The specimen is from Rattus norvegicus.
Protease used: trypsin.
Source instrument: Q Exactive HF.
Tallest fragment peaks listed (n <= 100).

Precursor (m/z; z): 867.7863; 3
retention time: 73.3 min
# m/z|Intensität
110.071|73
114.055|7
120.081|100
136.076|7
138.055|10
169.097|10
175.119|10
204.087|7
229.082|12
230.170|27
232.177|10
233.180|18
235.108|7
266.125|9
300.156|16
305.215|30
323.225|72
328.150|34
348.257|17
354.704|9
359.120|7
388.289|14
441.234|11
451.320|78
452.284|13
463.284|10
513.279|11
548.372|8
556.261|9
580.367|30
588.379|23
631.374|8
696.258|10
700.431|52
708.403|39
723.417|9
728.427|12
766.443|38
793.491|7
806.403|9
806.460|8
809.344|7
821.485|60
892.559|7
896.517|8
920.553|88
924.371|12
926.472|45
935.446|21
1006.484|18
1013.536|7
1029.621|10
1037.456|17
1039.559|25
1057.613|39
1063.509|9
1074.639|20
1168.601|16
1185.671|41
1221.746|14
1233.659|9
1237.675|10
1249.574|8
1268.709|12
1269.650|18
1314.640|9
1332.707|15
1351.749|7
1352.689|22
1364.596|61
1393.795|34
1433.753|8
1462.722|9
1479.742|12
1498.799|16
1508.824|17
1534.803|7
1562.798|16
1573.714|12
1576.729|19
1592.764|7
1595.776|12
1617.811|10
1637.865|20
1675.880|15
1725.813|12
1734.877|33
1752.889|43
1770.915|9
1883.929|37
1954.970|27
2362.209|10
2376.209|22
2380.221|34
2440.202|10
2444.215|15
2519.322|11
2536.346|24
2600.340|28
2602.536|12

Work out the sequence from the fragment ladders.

With a charge of 3+, the precursor at m/z 867.7863 amounts to 2600.337 Da as a neutral molecule.

y ladder, read from the C-terminal end, beginning with water plus a proton (19.018):
y1 451.320: +432.302 = K(+304.21)
y2 580.367: +129.047 = E
y3 766.443: +186.076 = W
y4 926.472: +160.029 = C(+57.02)
y5 1039.559: +113.087 = L/I
y6 1168.601: +129.042 = E
y7 1269.650: +101.049 = T
MH+ minus the last y ion: 1331.69 = a gap, left open

b ions: N-terminus first, starting mass one proton (1.007):
b1 452.284: +451.277 = F with the terminal +304.21
b3 708.403: +256.119 = tentatively Q + Q
b4 821.485: +113.082 = L/I
b5 920.553: +99.068 = V
b6 1057.613: +137.060 = H
b7 1185.671: +128.058 = Q
b8 1332.707: +147.036 = M(+15.99)
b9 1433.753: +101.046 = T
b10 1562.798: +129.045 = E
b11 1675.880: +113.082 = L/I

Reading, N- to C-terminus: [TMTpro]-F<256.119>LVHQM[Oxidation]TELC[Carbamidomethyl]WEK[TMTpro] (unresolved stretches are given as masses). L is written for L/I.

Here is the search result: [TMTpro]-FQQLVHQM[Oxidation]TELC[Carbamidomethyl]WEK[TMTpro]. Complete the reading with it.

256.119 Da is QQ, whose residues add up to 256.117.
Whole peptide: calculated 2600.338 Da, measured 2600.337.

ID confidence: confident, 99%
What each peak is:
451.320  y1
580.367  y2
766.443  y3
926.472  y4
1039.559  y5
1168.601  y6
1269.650  y7
452.284  b1
708.403  b3
821.485  b4
920.553  b5
1057.613  b6
1185.671  b7
1332.707  b8
1433.753  b9
1562.798  b10
1675.880  b11
1352.689  y8-CH4SO
1617.811  y10-CH4SO
1268.709  b8-CH4SO
1498.799  b10-CH4SO
793.491  a4
892.559  a5
1029.621  a6
1534.803  a10
110.071  imm(H)
120.081  imm(F)
305.215  cleaved tag